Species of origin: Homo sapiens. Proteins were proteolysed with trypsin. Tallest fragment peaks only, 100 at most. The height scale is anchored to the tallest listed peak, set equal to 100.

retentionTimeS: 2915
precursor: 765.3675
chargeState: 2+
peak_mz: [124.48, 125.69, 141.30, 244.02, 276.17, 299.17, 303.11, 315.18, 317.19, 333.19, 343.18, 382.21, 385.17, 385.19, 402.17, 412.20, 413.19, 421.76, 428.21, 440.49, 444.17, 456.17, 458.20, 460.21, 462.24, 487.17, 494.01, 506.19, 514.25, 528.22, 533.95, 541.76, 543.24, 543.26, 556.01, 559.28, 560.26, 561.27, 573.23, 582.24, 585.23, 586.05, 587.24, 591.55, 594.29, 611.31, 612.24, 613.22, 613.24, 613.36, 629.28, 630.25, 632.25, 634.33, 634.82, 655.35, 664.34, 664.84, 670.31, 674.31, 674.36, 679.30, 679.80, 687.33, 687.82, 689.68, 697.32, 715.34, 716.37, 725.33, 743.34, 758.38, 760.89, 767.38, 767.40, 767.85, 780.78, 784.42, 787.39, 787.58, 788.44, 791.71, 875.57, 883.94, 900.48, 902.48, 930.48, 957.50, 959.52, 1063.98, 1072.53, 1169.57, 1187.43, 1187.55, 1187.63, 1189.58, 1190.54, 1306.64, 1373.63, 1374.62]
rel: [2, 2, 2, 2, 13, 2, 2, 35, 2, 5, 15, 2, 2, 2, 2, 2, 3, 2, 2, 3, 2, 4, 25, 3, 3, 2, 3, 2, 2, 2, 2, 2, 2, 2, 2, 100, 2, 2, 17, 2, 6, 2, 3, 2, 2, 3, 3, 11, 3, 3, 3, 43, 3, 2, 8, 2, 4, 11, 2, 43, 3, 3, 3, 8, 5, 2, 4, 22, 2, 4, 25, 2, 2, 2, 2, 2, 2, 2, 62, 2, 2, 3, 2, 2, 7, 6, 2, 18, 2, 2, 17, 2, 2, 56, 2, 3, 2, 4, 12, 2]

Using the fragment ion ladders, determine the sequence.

The uncharged mass of the precursor at m/z 765.3675 (2+) is 1528.720 Da.

From the C-terminus, the y series, with water plus one proton (19.018) as its origin:
y2 276.17: +257.15 = maybe E + K, or R + T; order not shown
y ion 462.24: +186.07 = maybe W, or A + D, or E + G; order not shown
y ion 559.28: +97.04 = P
y ion 674.31: +115.03 = D
y ion 787.39: +113.08 = L/I
y ion 900.48: +113.09 = L/I
y ion 957.50: +57.02 = G
y ion 1072.53: +115.03 = D
y ion 1187.55: +115.02 = D
y ion 1373.63: +186.08 = W
MH+ minus the last y ion: 156.10 = V with the terminal +57.02

With a proton (1.007) as the starting point, the b ladder from the N-terminus reads:
b2 343.18: +342.17 = maybe R + W; order not shown
b3 458.20: +115.02 = D
b4 573.23: +115.03 = D
b5 630.25: +57.02 = G
b6 743.34: +113.09 = L/I

Result: (cam)-VWDDGLLDP[gap 186.07][gap 257.15], incomplete where a mass is shown. Each L may be isoleucine.

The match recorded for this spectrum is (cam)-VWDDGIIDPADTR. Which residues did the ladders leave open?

AD accounts for the 186.07 gap (calc. 186.064).
TR accounts for the 257.15 gap (calc. 257.149).
Whole peptide: calculated 1528.716 Da, measured 1528.720.

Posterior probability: 0.90
Peaks accounted for: y(5) at 559.28, y(7) at 787.39, y(11) at 1187.55, b(5) at 630.25, y(6) at 674.31, a(2) at 315.18, b(3) at 458.20, b(6) at 743.34, a(6) at 715.34, y(9) at 957.50, y(10) at 1072.53, b(4) at 573.23, b(2) at 343.18, y(2) at 276.17, y(12) at 1373.63, y(12)++ at 687.33, y(8) at 900.48, b(6)-H2O at 725.33, b(5)-H2O at 612.24, y(4) at 462.24